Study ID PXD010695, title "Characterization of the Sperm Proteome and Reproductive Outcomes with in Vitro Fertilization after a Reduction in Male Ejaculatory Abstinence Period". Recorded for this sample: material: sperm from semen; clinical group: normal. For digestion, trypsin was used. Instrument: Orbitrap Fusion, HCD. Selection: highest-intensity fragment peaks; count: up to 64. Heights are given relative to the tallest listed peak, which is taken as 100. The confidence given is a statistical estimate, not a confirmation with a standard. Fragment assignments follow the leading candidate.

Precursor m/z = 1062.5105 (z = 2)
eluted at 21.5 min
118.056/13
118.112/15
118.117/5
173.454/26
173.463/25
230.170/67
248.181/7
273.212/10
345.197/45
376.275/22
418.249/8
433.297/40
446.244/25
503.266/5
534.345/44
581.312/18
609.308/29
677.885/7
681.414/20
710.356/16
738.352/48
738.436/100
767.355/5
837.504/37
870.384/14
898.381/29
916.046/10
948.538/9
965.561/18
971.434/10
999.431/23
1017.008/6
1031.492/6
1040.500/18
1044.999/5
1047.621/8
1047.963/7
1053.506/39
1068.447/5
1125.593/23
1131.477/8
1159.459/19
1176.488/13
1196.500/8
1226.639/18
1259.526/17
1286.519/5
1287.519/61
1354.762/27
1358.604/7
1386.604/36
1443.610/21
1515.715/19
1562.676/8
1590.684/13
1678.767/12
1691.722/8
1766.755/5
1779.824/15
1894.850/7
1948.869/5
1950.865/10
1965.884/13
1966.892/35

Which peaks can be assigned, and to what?
- y1+ +K(tmt), 376.275
- y2+ +G, 433.297
- y3+ +T, 534.345
- y4+ +F, 681.414
- y5+ +G, 738.436
- y6+ +V, 837.504
- y7+ +Q, 965.561
- y8+ +C(cam), 1125.593
- y9+ +T, 1226.639
- y11+ +EC(cam), 1515.715
- y12+ +Y, 1678.767
- y13+ +T, 1779.824
- b1+ +(tmt)-D, 345.197
- b2+ +T, 446.244
- b3+ +Y, 609.308
- b4+ +E, 738.352
- b5+ +C(cam), 898.381
- b6+ +T, 999.431
- b7+ +C(cam), 1159.459
- b8+ +Q, 1287.519
- b10+ +VG, 1443.610
- b11+ +F, 1590.684
- b12+ +T, 1691.722
- y7-NH3+, 948.538
- a2+, 418.249
- a3+, 581.312
- a4+, 710.356
- a5+, 870.384
- a6+, 971.434
- a8+, 1259.526
- a11+, 1562.676
- prec-H2O++, 1053.506
- intact tag, 230.170

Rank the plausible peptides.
{"(tmt)-DTYEC(cam)TC(cam)QVGFTGK(tmt)": "99%"}

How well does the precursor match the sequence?
Compared with the calculated m/z (1062.5107), the error amounts to -0.2 ppm.

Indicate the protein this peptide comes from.
NBPF family member NBPF26 (NBPF26, B4DH59), residues 127 to 140; the same sequence is also encoded elsewhere (other genes: 5).

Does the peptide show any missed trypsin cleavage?
Zero.

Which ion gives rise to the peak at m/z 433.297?
You are looking at y2+ at m/z 433.297, which corresponds to the last 2 residues (GK), charge 1+.